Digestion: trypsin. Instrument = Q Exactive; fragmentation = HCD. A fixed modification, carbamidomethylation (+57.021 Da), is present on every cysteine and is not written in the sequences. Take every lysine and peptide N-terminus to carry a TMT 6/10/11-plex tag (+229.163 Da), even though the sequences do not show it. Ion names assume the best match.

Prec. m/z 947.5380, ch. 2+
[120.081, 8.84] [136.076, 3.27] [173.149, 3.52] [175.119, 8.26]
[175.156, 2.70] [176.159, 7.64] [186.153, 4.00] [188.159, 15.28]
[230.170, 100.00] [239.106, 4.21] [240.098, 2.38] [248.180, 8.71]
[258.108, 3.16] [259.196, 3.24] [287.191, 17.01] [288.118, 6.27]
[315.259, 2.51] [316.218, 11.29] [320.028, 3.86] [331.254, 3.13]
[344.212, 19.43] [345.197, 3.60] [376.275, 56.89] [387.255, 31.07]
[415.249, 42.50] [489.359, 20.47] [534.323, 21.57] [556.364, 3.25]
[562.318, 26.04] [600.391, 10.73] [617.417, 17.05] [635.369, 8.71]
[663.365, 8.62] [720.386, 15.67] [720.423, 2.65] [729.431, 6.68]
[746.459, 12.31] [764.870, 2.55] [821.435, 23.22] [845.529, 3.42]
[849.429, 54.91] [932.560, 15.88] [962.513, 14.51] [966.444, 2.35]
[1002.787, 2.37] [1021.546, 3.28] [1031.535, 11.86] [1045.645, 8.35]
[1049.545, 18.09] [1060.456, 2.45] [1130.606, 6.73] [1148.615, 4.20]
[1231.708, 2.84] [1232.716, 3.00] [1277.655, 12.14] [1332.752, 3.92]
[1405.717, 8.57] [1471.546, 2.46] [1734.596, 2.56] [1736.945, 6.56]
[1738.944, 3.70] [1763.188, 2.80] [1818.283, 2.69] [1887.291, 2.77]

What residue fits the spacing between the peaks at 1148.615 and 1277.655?
With a residue mass of 129.043, glutamate (E) matches the gap of 129.040.

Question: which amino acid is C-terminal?
K, lysine.

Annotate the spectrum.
[(376.275, "y1"), (489.359, "y2"), (617.417, "y3"), (746.459, "y4"), (845.529, "y5"), (932.560, "y6"), (1045.645, "y7"), (1231.708, "y9"), (1332.752, "y10"), (287.191, "b1"), (344.212, "b2"), (415.249, "b3"), (562.318, "b4"), (663.365, "b5"), (720.386, "b6"), (849.429, "b7"), (962.513, "b8"), (1049.545, "b9"), (1148.615, "b10"), (1277.655, "b11"), (1405.717, "b12"), (600.391, "y3-17"), (729.431, "y4-17"), (1031.535, "b9-18"), (1130.606, "b10-18"), (259.196, "a1"), (316.218, "a2"), (387.255, "a3"), (534.323, "a4"), (635.369, "a5"), (821.435, "a7"), (1021.546, "a9"), (240.098, "internal-EQ-18"), (258.108, "internal-EQ"), (288.118, "internal-TGE"), (120.081, "immonium F"), (230.170, "cleaved tag"), (1232.716, "y9 M+1")]

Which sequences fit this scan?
{"GGAFTGEISVEQLK": 0.99}

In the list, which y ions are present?
y1, y2, y3, y4, y5, y6, y7, y9 and y10.